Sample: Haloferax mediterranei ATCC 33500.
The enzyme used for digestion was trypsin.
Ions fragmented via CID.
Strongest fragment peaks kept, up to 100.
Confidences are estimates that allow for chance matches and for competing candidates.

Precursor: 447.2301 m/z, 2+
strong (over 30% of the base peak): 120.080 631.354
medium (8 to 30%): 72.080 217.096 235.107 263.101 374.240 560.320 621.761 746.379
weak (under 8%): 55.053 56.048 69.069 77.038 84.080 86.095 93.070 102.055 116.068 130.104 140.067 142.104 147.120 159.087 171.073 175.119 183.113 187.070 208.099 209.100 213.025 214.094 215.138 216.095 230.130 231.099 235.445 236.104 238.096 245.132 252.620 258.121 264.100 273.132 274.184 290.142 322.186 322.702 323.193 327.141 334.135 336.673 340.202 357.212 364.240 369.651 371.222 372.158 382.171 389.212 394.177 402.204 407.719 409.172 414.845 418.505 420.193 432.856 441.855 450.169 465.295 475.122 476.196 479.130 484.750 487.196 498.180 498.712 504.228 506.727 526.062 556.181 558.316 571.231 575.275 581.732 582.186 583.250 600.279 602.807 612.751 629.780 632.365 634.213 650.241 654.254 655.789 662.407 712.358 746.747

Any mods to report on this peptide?
None to report.

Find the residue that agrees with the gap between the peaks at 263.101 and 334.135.
Observed 71.034, residue mass 71.037, matched to alanine (A).

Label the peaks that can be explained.
y3 +NIK at 374.24, y4 +W at 560.32, y5 +A at 631.35, y6 +D at 746.38, b2 +FD at 263.10, b3 +A at 334.14, y3-NH3 at 357.21, a2 at 235.11, int(DA) at 187.07, int(AW) at 258.12, imm K-NH3 at 84.08, imm L/I at 86.10, imm F at 120.08

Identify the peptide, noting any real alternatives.
FDAWNIK - good, 90%